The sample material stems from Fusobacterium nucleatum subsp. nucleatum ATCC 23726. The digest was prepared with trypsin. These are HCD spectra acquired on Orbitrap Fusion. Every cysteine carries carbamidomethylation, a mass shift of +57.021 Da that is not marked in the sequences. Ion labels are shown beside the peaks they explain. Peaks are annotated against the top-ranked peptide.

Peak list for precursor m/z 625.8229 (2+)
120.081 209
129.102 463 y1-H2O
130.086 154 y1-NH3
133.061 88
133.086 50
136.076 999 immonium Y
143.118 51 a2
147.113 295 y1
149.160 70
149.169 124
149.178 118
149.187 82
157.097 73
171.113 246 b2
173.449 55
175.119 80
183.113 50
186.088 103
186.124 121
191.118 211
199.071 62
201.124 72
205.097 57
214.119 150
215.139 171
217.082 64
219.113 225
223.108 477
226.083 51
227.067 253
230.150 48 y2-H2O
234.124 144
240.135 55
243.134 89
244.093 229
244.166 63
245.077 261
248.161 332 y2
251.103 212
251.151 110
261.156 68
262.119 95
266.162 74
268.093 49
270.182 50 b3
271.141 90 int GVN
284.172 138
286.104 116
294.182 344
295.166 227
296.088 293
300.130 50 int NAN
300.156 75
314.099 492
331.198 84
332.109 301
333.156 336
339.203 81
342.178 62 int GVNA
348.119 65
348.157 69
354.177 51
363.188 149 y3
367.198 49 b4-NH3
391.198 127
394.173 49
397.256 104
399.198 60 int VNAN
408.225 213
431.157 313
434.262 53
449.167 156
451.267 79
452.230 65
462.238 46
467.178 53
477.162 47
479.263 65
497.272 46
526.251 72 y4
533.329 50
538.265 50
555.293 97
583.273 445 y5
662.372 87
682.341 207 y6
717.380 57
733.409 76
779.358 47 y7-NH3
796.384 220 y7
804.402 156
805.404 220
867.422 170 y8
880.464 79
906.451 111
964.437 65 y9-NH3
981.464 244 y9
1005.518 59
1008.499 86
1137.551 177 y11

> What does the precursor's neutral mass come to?
It comes to 1249.631 Da, via (m/z − 1.00728) × 2.

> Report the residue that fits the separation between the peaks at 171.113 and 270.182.
The distance between the peaks is 99.069, which fits the residue mass of valine (V), 99.068.

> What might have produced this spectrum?
1. IGVNANVGYDTK 0.99